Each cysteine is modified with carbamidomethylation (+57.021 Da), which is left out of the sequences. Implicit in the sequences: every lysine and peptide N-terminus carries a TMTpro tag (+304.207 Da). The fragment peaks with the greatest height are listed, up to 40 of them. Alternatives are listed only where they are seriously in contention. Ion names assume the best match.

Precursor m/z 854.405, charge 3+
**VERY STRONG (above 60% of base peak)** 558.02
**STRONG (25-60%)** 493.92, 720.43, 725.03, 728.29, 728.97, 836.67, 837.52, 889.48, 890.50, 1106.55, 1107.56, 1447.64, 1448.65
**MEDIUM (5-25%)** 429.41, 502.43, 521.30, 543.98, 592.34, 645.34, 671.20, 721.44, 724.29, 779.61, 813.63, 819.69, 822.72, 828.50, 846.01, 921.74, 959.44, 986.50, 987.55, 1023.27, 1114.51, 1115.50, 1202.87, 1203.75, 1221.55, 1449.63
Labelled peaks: 558.02 [b7++], 720.43 [b4], 493.92 [b6++], 1106.55 [y10], 889.48 [y8], 1447.64 [y13], 728.29 [b10++], 836.67 [b12++], 890.50 [y8 13C], 1114.51 [b7], 721.44 [b4 13C], 429.41 [b5++], 986.50 [b6], 1115.50 [b7 13C], 645.34 [y6], 1023.27 [b16++], 521.30 [b2], 724.29 [y13++ or y19+++], 592.34 [b3], 1221.55 [y11], 921.74 [y16++]
Peptide matches:
#1 SEAQHEQPEDGCPFGALTQR (99%)
Bond coverage: 11 of 19 | Observed mass: 2560.193 Da | Order taken from the database: S1-E2, P8-E9, G11-C12, P13-F14, G15-A16, L17-R20

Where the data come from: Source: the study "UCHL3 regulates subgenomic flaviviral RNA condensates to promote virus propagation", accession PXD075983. Organism(s): Homo sapiens. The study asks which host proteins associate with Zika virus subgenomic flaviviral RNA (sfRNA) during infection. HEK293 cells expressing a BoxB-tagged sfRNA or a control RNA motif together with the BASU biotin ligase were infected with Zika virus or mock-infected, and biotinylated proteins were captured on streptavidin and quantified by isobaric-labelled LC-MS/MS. Sample conditions: strain: HEK293; material: streptavidin pulldown of cell lysate; extract: biotinylated proteins (BASU proximity labelling, streptavidin enrichment); mixed conditions: ZIKV sfRNA-BoxB or control RNA motif, Zika virus or mock infection. Digested with trypsin. Spectra from Q Exactive HF, fragmentation method CID. Fragment masses are of low resolution, good to about 0.5 m/z.